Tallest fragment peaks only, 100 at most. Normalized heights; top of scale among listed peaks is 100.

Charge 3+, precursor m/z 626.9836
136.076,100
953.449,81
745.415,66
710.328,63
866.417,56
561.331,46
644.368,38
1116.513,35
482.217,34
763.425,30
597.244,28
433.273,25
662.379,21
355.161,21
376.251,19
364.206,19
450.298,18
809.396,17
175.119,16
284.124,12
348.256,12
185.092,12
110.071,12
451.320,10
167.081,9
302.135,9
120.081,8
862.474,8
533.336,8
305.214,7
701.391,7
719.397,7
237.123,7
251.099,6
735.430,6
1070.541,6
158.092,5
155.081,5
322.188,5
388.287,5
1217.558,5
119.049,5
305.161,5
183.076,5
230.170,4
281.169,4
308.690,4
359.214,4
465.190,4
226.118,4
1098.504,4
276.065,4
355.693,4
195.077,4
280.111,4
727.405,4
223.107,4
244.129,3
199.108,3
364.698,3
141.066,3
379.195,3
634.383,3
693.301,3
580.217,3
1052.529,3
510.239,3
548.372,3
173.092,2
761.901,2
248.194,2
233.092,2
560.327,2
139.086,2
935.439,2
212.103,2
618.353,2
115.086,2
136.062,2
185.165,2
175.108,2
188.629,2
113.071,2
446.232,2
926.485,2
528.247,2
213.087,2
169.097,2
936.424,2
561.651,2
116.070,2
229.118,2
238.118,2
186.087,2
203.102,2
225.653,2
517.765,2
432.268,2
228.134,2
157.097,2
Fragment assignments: {"y1 +R": 175.119, "y2 +F": 322.188, "y3 +C[Carbamidomethyl]": 482.217, "y4 +D": 597.244, "y5 +I": 710.328, "y6 +V": 809.396, "y7 +G": 866.417, "y8 +S": 953.449, "y9 +Y": 1116.513, "y10 +T": 1217.558, "b1 +[TMTpro]-A": 376.251, "b2 +G": 433.273, "b3 +Q": 561.331, "b4 +T": 662.379, "b5 +T": 763.425, "b6 +Y": 926.485, "b8 +SG": 1070.541, "y1-NH3": 158.092, "y2-NH3": 305.161, "y3-NH3": 465.190, "y4-NH3": 580.217, "y5-NH3": 693.301, "y8-H2O": 935.439, "y8-NH3": 936.424, "y9-H2O": 1098.504, "b4-H2O": 644.368, "b5-H2O": 745.415, "b8-H2O": 1052.529, "a1": 348.256, "a3": 533.336, "a4": 634.383, "a5": 735.430, "int GV": 157.097, "int TT-CO": 175.108, "int TT-H2O": 185.092, "int GQ": 186.087, "int TT": 203.102, "int SGV-H2O": 226.118, "int ID": 229.118, "int SGV": 244.129, "int DC[Carbamidomethyl]": 276.065, "immonium F": 120.081, "immonium Y": 136.076, "intact tag": 305.214}
Possible sequences:
1. [TMTpro]-AGQTTYSGVIDC[Carbamidomethyl]FR (prob. 99%)
Mods: a TMTpro tag on the N-terminus and carbamidomethylation on C12 | Calculated mass: 1877.9266 Da | Explained intensity: 75% | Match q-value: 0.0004 | Protein: Electrogenic aspartate/glutamate antiporter SLC25A12, mitochondrial (Slc25a12, F1LX07) | Position in protein: 551-564 | Precursor neutral mass: 1877.929 Da | Stretches of unproven order: none

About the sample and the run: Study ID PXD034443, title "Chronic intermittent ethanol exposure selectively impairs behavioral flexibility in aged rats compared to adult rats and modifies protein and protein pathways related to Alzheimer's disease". The analysed material came from Rattus norvegicus. Recorded for this sample: material: hippocampus; time: aged (70 weeks old at start); extract: phosphopeptide enrichment; tmt mix: ethanol gavage and water gavage rats; fraction: 4. The peptides come from proteins digested with trypsin. Which instrument? Q Exactive HF.